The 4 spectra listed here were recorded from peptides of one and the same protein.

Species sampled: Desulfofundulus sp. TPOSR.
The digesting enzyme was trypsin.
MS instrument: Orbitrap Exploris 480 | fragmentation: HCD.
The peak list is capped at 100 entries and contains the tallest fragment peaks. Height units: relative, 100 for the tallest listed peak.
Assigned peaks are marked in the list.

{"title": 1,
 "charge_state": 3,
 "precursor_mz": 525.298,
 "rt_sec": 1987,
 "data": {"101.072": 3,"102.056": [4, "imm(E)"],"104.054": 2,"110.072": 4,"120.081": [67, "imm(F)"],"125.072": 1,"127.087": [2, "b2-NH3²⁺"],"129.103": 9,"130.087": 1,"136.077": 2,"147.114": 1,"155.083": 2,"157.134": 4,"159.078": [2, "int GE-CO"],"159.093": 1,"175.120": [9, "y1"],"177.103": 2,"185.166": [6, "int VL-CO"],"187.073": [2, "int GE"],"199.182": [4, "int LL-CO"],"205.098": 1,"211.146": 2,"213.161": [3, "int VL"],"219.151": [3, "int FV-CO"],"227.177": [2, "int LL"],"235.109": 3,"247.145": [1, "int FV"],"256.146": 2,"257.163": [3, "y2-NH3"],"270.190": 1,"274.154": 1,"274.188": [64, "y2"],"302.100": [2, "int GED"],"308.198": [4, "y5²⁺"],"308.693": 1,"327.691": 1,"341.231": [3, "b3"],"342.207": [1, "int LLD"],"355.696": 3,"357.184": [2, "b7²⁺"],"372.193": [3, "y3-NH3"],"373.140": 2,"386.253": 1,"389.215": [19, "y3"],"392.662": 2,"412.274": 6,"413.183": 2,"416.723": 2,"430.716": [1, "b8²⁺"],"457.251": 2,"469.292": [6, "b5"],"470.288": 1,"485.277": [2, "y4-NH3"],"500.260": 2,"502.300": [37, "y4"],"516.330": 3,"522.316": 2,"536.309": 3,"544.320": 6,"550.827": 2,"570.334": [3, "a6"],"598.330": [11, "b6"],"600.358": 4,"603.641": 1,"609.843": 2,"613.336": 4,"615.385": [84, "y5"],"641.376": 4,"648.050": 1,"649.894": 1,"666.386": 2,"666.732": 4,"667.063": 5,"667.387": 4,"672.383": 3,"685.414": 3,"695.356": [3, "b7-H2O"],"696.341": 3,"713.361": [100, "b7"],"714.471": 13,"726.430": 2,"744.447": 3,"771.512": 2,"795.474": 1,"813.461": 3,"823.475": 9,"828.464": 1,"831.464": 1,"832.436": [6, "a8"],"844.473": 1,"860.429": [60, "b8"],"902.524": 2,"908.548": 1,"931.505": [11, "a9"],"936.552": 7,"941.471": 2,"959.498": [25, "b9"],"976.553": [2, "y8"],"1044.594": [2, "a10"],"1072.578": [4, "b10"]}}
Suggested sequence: RLAAGEDFVLLDVR (99%)

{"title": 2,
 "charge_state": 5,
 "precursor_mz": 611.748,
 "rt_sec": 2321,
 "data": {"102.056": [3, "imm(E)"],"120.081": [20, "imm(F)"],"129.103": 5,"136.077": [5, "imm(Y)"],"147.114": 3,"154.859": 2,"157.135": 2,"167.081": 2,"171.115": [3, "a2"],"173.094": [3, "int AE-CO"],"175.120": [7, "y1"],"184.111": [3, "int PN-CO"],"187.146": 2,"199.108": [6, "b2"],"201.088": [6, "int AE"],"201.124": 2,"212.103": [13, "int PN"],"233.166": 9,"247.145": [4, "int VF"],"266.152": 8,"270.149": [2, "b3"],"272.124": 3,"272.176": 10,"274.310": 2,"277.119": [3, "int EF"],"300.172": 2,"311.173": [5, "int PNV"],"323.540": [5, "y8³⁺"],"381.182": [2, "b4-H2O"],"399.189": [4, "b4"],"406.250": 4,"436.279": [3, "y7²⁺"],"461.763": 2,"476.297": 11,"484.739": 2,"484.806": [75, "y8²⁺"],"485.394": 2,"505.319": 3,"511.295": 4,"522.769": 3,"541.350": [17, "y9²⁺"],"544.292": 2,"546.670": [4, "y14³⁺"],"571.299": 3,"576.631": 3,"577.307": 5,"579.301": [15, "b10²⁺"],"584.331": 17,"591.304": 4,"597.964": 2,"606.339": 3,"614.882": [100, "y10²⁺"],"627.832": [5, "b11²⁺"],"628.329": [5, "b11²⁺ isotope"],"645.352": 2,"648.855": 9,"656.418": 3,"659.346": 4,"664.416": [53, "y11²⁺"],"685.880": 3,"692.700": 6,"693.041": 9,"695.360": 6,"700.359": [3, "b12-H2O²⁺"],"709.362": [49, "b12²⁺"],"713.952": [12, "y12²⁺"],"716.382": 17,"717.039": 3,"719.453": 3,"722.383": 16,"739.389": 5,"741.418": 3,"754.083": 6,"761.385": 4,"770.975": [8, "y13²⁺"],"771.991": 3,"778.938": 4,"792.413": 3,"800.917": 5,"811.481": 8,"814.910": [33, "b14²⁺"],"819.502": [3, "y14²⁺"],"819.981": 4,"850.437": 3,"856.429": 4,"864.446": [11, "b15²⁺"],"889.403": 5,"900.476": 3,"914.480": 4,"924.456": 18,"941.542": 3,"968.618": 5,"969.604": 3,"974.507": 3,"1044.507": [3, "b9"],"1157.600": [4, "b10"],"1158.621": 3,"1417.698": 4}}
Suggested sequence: TPAEFNEVRLPYPNVVFIPLGKLRER (99%)

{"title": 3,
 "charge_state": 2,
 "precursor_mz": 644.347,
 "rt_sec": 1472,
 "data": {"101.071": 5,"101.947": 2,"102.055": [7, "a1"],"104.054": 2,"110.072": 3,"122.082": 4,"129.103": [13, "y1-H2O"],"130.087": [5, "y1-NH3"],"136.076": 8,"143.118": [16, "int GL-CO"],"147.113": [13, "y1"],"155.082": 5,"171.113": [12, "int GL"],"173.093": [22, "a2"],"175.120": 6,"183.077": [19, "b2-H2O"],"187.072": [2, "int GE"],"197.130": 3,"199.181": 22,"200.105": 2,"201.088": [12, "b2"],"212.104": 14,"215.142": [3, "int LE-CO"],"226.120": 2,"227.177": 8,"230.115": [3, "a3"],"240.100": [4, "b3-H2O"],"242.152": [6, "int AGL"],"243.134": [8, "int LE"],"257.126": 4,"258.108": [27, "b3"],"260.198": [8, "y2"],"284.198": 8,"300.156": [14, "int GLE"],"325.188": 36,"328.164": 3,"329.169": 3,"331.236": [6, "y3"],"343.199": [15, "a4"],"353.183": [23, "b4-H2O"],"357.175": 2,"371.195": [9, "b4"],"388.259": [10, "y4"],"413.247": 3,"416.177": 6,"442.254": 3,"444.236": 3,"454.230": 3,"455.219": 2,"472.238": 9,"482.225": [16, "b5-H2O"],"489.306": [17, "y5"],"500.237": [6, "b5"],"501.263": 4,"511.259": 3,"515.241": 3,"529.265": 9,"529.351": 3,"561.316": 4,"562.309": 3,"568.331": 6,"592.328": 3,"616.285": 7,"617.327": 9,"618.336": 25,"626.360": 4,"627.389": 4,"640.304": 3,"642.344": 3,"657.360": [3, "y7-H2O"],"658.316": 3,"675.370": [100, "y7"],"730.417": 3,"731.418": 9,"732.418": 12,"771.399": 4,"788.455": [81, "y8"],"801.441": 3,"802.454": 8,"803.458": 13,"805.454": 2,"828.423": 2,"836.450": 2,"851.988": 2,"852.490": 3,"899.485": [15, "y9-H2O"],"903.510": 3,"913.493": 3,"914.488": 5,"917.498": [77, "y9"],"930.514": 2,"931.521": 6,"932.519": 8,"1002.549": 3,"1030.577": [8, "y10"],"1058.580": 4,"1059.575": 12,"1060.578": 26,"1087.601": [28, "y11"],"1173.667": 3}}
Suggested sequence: EAGLELGETGAIK (99%)

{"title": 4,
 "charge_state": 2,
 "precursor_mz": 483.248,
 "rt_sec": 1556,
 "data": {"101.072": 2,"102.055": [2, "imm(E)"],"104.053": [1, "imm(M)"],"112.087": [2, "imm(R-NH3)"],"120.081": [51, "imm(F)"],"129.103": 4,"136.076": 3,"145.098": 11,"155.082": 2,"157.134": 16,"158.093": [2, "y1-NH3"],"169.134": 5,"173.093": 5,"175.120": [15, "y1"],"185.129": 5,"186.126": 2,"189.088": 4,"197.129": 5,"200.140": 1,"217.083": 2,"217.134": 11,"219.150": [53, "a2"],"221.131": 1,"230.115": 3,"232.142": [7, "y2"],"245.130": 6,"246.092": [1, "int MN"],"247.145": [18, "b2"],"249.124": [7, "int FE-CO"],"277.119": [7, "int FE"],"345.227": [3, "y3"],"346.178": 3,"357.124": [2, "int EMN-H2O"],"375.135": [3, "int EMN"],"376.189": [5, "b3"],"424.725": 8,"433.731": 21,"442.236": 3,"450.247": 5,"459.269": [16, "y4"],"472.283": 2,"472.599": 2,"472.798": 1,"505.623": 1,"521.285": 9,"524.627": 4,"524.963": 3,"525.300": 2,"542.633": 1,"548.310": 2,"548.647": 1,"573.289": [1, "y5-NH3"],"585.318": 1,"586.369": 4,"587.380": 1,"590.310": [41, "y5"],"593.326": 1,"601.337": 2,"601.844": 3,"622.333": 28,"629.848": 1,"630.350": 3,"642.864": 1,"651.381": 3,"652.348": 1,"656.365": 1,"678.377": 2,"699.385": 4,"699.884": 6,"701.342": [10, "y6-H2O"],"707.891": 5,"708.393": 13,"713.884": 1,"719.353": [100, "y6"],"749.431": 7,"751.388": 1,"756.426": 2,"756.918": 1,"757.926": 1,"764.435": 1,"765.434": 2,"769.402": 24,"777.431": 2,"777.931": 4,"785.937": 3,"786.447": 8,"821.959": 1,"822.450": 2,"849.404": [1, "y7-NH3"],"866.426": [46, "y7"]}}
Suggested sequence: VFEMNIGR (99%)

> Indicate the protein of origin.
NADPH-dependent 2,4-dienoyl-CoA reductase, sulfur reductase (SAMN02745219_03268, A0A1M6LXL7, Desulfofundulus thermosubterraneus).

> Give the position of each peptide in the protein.
EAGLELGETGAIK (265-277), VFEMNIGR (344-351), RLAAGEDFVLLDVR (474-487), TPAEFNEVRLPYPNVVFIPLGKLRER (488-513).

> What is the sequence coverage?
Coverage by residue: 61 of 569 (11%).